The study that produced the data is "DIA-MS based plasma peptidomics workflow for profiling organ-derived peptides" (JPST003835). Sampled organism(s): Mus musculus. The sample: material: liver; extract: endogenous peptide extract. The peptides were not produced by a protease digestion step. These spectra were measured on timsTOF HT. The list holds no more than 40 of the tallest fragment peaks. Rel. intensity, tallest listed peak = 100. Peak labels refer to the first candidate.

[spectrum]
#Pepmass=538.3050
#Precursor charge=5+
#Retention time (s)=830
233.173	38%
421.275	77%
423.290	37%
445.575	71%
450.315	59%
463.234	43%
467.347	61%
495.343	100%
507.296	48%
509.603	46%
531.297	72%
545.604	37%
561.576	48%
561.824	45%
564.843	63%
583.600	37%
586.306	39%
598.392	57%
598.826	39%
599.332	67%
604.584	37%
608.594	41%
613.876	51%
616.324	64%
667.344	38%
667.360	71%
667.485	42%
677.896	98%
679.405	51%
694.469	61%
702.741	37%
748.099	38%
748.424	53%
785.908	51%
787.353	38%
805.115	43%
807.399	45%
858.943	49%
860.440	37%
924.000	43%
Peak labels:
598.826 → y11^2+
667.360 → y12^2+
616.324 → y17^3+
495.343 → b4
694.469 → b6
421.275 → b7^2+
564.843 → b10^2+
677.896 → b12^2+
748.099 → b20^3+
805.115 → b22^3+
467.347 → a4
463.234 → internal-PEHV
ID: RPKIKAFLSSPEHVNRPINGNGKQ
Confidence in the match: very likely
Modified residues: none
Elemental formula: C118H195N39O33
Explained intensity: 37%
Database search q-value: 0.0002
Observed mass: 2686.489 Da